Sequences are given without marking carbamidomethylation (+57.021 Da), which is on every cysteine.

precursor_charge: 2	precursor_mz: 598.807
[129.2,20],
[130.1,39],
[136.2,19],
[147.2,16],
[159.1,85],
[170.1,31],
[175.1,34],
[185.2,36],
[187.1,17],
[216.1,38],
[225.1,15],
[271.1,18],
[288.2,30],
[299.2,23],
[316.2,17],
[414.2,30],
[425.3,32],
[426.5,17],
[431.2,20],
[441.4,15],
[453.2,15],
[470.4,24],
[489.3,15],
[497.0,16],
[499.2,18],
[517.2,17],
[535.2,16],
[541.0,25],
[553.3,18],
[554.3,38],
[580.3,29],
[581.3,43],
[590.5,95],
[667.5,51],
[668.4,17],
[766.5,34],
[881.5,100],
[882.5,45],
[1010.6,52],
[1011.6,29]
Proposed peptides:
1. WEDVLEHIR 99%
Modifications: none
Elemental formula: C54H81N15O16
Calculated monoisotopic mass: 1195.5986 Da
Cleavages seen: 7 of 8
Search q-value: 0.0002
Source protein: RNA pseudouridylate synthase protein, putative (Tb09.160.5220, Q38EM9)
Organism: Trypanosoma brucei
Precursor neutral mass: 1195.599 Da
Annotation: 175.1 (y1), 288.2 (y2 or a2), 299.2 (b2-NH3), 316.2 (b2), 414.2 (b3-NH3), 425.3 (y3), 431.2 (b3), 441.4 (y7++), 497.0 (y8-H2O++), 554.3 (y4), 667.5 (y5), 668.4 (y5 isotope), 766.5 (y6), 881.5 (y7), 882.5 (y7 isotope), 1010.6 (y8), 1011.6 (y8 isotope)

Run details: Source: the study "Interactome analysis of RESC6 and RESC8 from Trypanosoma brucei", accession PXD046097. The biological material was derived from Trypanosoma brucei. Recorded for this sample: strain: procyclic form 29-13; material: mitochondrial extract; extract: streptavidin pulldown of biotinylated proteins; genotype: RESC6-TurboID, RESC14 RNAi. Digestion of the proteins employed trypsin. The instrument in this experiment was Orbitrap Fusion Lumos; ions were fragmented by HCD. Fragment tolerance: 0.5 m/z.